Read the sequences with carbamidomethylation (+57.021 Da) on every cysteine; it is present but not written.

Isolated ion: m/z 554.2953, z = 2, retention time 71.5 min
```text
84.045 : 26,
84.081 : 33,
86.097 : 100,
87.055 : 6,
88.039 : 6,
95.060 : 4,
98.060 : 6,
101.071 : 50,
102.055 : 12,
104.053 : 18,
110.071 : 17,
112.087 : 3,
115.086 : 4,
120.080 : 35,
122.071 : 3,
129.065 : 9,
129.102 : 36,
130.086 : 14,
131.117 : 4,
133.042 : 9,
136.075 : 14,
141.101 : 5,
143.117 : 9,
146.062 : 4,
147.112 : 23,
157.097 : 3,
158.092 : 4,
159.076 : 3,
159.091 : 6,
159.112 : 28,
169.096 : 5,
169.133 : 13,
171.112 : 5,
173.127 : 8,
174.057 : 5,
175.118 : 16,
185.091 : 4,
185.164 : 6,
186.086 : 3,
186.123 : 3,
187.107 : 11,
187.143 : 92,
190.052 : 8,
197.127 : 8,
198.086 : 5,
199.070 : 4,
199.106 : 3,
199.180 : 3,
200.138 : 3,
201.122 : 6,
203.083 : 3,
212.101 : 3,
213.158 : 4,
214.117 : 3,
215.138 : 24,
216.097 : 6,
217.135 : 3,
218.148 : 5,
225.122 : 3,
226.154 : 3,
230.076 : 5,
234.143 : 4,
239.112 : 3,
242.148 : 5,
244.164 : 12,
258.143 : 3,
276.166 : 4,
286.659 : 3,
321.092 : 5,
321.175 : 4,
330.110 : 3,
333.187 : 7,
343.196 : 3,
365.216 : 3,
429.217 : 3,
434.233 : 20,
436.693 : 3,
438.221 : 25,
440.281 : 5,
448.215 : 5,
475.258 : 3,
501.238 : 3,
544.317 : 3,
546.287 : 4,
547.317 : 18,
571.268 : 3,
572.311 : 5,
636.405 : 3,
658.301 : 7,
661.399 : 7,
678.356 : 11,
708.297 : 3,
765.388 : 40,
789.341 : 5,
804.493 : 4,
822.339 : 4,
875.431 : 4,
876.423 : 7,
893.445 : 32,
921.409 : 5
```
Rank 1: TLQSMLTSAR (99%)
Theoretical neutral mass: 1106.5754 Da; Explained intensity: 50%; Backbone bonds with an ion: 7 of 9; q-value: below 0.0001; Source protein: Coiled-coil and C2 domain-containing protein 1B (CC2D1A, A0A671TME7); Taxon: Sparus aurata; Observed mass: 1106.576 Da; Order taken from the database: T1-L2, S8-A9
Assigned peaks:
84.045,Q-NH3 immonium
86.097,L/I immonium
101.071,Q immonium
104.053,M immonium
112.087,R-NH3 immonium
158.092,y1-NH3
159.076,int(SA)
175.118,y1
187.143,a2
197.127,b2-H2O
198.086,int(QS-H2O)
215.138,b2
216.097,int(QS)
242.148,int(LQ)
333.187,y3
343.196,b3
434.233,y4
438.221,y8-H2O(2+)
547.317,y5
678.356,y6
765.388,y7
875.431,y8-H2O
876.423,y8-NH3
893.445,y8
Likely co-fragmented peptide: SVVNMEWDK (2+), giving y1 147.112, b2 187.107, y3 448.215, y5 708.297, y6 822.339, y7 921.409

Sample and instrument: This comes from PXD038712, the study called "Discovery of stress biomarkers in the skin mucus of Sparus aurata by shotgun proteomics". The analysed material came from Sparus aurata. The sample: material: skin mucus; treatment: hypoxia. Peptides were produced with trypsin as the protease. Acquired on Q Exactive.